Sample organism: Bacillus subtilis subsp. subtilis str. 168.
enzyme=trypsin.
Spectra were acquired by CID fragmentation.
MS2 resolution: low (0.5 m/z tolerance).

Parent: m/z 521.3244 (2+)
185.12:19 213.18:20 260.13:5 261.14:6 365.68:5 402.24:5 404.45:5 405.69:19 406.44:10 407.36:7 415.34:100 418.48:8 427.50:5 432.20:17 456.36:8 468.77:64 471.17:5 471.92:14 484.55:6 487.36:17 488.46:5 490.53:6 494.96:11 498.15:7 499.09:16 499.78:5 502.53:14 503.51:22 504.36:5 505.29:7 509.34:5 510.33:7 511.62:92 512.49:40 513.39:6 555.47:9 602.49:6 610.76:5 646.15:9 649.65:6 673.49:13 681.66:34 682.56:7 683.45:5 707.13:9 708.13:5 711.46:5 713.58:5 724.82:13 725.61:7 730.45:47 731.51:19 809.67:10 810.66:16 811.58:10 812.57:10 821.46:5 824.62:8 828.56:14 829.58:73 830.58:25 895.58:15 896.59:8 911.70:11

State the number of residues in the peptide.
Number of residues: 10.

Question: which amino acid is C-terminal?
Lysine (K).

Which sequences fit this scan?
- VIVGADRIAK	99%

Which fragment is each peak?
a_2 (185.12); b_2 (213.18); y_8++ (415.34); y_9++ (471.92); y_4 (487.36); y_4 isotope (488.46); b_6 (555.47); y_5 (602.49); y_6 (673.49); b_7 (711.46); y_7 (730.45); y_7 isotope (731.51); b_8 (824.62); y_8 (829.58); y_8 isotope (830.58); b_9 (895.58); b_9 isotope (896.59)

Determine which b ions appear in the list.
b2, b6, b7, b8 and b9.